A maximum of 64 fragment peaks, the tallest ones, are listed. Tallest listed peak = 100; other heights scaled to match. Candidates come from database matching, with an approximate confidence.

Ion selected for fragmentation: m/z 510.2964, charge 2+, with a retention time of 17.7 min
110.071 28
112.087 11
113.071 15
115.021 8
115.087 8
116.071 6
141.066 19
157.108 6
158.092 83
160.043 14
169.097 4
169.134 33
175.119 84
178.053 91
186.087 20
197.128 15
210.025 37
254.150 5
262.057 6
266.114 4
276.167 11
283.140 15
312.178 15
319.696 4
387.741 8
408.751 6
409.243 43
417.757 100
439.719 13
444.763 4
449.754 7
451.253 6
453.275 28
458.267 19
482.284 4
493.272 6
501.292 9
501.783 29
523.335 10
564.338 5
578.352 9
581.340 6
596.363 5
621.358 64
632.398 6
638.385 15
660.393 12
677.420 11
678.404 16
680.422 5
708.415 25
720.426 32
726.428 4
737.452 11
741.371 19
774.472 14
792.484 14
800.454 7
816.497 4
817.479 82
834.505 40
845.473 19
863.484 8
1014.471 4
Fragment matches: 110.071 Imm-H | 112.087 Imm-R-NH3 | 157.108 y1-H2O | 158.092 a2 | 169.097 internal-AP | 169.134 internal-PV-CO | 175.119 y1 | 186.087 b2 | 197.128 internal-PV | 254.150 internal-PVG | 266.114 b3-NH3 | 283.140 b3 | 312.178 y2 | 319.696 y5^2 | 409.243 y7-NH3^2 | 417.757 y7^2 | 444.763 y8-NH3^2 | 451.253 y3-NH3 | 453.275 y8^2 | 501.292 parent-H2O^2 | 501.783 parent-NH3^2 | 523.335 internal-PVGIR | 564.338 y4-NH3 | 621.358 y5-NH3 | 638.385 y5 | 660.393 internal-PVGIRH | 680.422 a7 | 708.415 b7 | 720.426 y6-NH3 | 737.452 y6 | 817.479 y7-NH3 | 834.505 y7 | 845.473 b8
Sequence: NAPVGIRHR
Estimated confidence: 99%
Modified residues: none
Theoretical neutral mass: 1018.5784 Da
Mass error: -0.2 ppm
Intensity explained: 68%
Cleavages seen: 6 of 8
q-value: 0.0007
Observed mass: 1018.578 Da
Residues the ladder does not order: G5-R7

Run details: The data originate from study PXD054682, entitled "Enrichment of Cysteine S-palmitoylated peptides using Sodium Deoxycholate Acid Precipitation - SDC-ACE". The study's record names Acyrthosiphon pisum and Mus musculus. Conditions of this sample: material: tissue membrane protein fraction (pooled TMT mix of six tissues); tmt channels: kidney, heart, brain, liver, brown adipose tissue, white adipose tissue (2 replicates each), tissue mixture; extract: SDC-ACE enriched de-palmitoylated peptides; method: TMTpro labelling, high pH RP fractionation, Orbitrap Exploris 480, HCD; fraction: high pH fraction 04. Digestion was done with trypsin. Fragment ions were generated by HCD.